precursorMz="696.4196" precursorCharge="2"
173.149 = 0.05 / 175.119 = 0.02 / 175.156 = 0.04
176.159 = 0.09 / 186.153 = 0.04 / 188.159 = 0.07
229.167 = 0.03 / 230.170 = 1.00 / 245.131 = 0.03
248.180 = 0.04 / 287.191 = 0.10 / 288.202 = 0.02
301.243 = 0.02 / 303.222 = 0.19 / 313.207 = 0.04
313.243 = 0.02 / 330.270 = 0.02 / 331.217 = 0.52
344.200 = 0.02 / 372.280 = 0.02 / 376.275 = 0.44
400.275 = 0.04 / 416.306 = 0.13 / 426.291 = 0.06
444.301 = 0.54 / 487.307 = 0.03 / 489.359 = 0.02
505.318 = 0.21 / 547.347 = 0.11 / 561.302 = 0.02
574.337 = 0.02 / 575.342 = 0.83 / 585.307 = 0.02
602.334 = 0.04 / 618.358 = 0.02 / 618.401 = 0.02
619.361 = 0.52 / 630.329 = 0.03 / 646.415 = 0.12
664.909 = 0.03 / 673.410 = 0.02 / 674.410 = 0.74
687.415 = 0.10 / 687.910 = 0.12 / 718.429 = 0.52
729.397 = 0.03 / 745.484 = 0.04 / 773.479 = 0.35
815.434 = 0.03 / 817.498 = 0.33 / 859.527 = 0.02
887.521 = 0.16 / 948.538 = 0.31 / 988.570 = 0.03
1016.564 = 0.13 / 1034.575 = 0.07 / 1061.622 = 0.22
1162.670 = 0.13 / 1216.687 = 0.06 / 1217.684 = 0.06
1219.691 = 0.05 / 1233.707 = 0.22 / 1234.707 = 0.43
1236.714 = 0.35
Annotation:
m/z 376.275: y1
m/z 505.318: y2
m/z 619.361: y3
m/z 718.429: y4
m/z 817.498: y5
m/z 948.538: y6
m/z 1061.622: y7
m/z 331.217: b1
m/z 444.301: b2
m/z 575.342: b3
m/z 674.410: b4
m/z 773.479: b5
m/z 887.521: b6
m/z 1016.564: b7
m/z 487.307: y2-H2O
m/z 602.334: y3-NH3
m/z 426.291: b2-H2O
m/z 303.222: a1
m/z 416.306: a2
m/z 547.347: a3
m/z 646.415: a4
m/z 745.484: a5
m/z 859.527: a6
m/z 988.570: a7
m/z 687.415: precursor-H2O²⁺
m/z 687.910: precursor-NH3²⁺
m/z 245.131: LM internal
m/z 344.200: LMV internal
m/z 230.170: tag ion
Rank 1: [+229.1629]-TLMVVNEK[+229.1629]
Estimated probability: 99%
Also possible: nothing close
Mods: a TMT 6/10/11-plex tag on the N-terminus and a TMT 6/10/11-plex tag on K8
Bond coverage: 7 of 7
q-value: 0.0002
Order taken from the database: none

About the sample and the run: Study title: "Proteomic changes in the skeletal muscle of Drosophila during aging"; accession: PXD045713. Organism(s): Drosophila melanogaster. Conditions of this sample: run type: fraction series; strain: w1118; material: thorax (skeletal muscle), male; mixed conditions: age 1 week and 8 weeks; fraction: 1. Protein digestion was performed with trypsin. Acquisition: HCD on Orbitrap Fusion.